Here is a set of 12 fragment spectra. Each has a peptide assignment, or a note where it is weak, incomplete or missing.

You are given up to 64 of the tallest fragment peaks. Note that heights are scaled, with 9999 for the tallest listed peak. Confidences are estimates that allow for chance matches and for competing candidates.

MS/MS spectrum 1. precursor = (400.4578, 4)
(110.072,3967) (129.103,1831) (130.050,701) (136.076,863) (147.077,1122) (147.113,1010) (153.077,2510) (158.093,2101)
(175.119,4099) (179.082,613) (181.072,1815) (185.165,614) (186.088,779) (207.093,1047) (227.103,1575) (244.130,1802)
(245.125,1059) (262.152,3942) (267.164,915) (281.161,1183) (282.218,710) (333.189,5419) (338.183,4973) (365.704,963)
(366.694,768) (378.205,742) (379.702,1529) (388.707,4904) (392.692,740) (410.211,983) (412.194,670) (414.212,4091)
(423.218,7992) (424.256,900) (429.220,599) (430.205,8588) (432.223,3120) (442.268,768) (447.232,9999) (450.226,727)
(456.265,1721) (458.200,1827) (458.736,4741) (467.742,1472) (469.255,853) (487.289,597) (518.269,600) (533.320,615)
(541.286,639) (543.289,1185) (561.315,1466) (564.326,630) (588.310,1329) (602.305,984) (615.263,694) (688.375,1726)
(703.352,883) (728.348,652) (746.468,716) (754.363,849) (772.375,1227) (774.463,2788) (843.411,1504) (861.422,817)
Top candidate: no reliable match
Precursor neutral mass: 1597.802 Da

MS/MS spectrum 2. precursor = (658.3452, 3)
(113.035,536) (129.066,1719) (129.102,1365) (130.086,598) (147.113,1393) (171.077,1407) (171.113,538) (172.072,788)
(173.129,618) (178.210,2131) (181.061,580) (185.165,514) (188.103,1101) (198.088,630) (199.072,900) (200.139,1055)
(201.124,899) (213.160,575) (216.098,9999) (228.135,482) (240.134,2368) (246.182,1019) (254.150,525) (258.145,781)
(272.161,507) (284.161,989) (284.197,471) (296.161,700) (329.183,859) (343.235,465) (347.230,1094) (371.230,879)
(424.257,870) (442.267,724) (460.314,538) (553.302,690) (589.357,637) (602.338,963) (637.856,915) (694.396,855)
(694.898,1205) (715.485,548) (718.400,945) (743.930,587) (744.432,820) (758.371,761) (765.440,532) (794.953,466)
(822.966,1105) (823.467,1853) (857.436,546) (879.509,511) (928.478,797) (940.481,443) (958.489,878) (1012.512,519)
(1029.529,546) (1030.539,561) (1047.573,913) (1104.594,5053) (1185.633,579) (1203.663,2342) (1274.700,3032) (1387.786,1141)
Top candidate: unassigned
Precursor neutral mass: 1972.014 Da

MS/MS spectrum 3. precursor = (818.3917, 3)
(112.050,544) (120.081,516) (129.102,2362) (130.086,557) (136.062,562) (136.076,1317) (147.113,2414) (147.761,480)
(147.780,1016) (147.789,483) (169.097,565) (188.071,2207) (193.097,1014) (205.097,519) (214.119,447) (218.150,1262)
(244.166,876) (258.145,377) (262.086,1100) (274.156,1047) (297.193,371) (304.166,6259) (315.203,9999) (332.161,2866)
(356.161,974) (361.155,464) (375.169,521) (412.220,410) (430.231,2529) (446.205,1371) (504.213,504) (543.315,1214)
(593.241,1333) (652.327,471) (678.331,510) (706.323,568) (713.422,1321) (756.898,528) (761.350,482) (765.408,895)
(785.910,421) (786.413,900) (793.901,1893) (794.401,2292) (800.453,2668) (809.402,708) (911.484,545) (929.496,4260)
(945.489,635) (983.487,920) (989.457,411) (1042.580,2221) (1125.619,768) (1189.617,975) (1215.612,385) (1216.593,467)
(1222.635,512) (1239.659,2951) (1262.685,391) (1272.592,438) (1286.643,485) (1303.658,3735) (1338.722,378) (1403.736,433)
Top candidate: no reliable match
Precursor neutral mass: 2452.153 Da

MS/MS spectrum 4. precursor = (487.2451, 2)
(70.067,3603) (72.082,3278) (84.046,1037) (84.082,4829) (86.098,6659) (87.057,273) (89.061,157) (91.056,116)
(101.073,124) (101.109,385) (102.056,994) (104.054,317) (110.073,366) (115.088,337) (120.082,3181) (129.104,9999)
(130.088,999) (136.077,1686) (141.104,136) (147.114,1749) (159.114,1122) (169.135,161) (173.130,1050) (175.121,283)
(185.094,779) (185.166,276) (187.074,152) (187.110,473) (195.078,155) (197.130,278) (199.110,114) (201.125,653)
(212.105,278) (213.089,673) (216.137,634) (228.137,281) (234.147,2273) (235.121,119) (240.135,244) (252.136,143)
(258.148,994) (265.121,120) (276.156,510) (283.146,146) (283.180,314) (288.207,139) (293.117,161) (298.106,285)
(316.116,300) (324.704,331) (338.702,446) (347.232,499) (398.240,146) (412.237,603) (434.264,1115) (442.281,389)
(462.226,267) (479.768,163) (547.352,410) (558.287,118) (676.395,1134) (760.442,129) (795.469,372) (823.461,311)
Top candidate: none found
Precursor neutral mass: 972.476 Da

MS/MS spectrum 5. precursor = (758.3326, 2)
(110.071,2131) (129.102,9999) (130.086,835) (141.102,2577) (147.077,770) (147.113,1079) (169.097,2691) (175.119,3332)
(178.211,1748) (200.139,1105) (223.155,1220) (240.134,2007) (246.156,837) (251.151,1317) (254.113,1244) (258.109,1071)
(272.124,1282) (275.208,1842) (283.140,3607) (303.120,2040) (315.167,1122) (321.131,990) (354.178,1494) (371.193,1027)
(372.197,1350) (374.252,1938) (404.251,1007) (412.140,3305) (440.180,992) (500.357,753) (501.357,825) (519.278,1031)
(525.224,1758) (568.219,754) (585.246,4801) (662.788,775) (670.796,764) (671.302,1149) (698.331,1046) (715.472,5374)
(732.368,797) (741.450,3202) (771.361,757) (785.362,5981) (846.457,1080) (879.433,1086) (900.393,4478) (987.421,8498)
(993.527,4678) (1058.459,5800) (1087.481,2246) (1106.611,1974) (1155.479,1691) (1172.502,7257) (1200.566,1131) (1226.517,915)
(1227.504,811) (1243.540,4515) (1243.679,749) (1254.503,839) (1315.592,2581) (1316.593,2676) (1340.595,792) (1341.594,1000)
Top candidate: unassigned
Precursor neutral mass: 1514.651 Da

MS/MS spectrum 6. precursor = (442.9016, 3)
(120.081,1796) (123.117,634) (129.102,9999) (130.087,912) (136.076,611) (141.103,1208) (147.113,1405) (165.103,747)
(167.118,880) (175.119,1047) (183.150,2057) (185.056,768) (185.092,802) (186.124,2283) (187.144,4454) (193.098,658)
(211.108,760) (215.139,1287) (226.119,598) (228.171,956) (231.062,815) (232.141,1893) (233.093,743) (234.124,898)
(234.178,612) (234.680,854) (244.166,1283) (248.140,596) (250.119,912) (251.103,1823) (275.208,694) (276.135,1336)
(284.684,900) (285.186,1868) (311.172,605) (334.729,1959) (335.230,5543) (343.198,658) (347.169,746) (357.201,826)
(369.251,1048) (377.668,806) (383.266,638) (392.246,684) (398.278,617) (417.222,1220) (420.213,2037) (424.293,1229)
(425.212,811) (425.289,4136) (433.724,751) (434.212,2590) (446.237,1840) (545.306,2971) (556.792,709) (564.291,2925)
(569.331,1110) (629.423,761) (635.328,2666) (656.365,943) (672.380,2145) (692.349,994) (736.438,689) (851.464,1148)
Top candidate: no confident match
Precursor neutral mass: 1325.683 Da

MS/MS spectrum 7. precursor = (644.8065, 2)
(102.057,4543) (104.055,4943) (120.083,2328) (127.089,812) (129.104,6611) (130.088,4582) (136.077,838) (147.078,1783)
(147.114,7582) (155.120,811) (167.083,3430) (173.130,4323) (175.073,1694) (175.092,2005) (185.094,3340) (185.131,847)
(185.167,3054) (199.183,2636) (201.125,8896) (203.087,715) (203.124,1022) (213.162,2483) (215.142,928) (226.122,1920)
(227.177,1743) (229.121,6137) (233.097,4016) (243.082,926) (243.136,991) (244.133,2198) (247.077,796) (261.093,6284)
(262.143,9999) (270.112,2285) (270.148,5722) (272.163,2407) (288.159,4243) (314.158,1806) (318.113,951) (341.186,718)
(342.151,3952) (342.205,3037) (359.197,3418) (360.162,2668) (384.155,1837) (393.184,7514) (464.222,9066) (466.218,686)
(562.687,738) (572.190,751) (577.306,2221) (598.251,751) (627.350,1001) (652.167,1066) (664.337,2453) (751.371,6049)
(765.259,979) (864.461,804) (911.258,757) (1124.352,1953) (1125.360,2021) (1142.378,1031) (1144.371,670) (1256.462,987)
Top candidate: none found
Precursor neutral mass: 1287.598 Da

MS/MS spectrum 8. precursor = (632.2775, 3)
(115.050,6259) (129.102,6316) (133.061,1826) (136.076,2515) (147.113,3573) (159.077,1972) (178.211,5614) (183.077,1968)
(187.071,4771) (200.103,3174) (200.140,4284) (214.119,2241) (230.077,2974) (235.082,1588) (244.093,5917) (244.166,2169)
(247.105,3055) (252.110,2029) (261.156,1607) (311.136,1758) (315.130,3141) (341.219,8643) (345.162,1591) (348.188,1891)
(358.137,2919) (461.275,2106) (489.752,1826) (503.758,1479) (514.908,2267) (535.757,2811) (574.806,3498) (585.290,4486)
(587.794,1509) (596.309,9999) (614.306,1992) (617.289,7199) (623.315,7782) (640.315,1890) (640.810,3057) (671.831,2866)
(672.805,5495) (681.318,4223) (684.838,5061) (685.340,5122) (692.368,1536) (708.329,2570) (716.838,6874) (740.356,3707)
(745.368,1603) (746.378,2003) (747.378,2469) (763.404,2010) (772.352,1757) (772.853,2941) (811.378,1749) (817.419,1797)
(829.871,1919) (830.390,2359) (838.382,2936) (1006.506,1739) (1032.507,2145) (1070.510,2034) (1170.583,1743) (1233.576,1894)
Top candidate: no peptide assigned
Precursor neutral mass: 1893.811 Da

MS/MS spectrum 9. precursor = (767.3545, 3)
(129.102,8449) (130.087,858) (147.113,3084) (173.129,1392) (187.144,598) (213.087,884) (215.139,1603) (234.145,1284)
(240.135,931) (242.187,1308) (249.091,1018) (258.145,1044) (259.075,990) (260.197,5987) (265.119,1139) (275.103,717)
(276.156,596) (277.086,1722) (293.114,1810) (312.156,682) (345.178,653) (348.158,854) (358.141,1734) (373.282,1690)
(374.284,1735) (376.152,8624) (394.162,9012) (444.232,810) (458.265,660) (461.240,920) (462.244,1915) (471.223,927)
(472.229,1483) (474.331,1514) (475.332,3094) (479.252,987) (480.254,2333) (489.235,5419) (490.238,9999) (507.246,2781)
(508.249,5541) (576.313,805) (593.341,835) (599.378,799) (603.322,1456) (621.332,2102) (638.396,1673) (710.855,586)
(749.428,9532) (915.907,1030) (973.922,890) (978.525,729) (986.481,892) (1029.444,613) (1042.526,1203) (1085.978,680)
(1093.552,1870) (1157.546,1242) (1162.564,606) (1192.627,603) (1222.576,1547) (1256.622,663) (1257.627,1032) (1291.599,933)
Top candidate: no reliable match
Precursor neutral mass: 2299.042 Da

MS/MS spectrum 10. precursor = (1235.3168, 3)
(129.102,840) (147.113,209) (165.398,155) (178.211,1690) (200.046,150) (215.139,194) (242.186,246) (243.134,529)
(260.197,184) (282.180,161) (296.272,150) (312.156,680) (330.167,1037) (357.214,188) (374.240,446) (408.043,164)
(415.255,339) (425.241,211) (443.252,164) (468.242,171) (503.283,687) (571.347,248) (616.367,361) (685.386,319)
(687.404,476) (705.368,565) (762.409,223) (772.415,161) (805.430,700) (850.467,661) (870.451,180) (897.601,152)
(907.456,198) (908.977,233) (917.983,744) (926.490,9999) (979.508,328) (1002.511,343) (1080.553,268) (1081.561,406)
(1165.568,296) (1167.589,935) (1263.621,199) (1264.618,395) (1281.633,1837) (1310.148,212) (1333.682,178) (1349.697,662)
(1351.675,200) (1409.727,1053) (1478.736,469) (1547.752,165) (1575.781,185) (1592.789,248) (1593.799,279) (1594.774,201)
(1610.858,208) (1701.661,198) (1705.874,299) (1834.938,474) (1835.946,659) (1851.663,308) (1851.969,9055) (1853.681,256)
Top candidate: no confident match
Precursor neutral mass: 3702.929 Da

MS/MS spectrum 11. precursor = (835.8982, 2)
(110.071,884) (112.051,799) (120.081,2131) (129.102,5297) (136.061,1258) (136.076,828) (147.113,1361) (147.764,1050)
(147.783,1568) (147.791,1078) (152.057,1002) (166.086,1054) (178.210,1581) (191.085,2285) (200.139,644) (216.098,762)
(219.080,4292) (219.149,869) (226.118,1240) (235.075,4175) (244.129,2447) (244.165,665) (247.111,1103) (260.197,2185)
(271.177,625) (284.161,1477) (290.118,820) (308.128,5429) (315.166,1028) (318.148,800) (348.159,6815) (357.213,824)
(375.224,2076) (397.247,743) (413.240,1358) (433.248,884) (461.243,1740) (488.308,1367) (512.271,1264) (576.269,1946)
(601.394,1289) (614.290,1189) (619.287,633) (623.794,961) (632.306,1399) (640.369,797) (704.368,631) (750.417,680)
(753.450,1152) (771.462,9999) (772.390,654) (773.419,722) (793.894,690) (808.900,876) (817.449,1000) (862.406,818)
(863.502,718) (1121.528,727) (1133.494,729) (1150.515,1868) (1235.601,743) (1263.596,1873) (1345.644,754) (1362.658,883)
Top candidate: no confident match
Precursor neutral mass: 1669.782 Da

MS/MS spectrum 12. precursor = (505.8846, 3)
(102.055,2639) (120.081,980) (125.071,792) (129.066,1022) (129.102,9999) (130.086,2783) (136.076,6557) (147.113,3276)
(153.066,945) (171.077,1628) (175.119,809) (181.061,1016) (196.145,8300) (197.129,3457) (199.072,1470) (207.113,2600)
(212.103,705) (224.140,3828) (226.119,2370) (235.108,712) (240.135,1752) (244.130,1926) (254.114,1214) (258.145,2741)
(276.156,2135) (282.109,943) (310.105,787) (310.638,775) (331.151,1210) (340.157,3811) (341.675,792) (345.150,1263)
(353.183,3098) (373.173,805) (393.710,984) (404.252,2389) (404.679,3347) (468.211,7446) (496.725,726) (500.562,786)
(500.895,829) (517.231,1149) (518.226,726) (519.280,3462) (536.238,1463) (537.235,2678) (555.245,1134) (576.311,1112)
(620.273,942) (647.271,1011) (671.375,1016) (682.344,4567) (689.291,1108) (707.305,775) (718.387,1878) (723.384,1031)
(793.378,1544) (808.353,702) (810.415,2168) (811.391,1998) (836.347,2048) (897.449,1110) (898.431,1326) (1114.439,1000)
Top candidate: none found
Precursor neutral mass: 1514.632 Da

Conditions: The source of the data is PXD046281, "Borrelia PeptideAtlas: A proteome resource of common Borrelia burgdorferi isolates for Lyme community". The sample was sourced from Borreliella burgdorferi. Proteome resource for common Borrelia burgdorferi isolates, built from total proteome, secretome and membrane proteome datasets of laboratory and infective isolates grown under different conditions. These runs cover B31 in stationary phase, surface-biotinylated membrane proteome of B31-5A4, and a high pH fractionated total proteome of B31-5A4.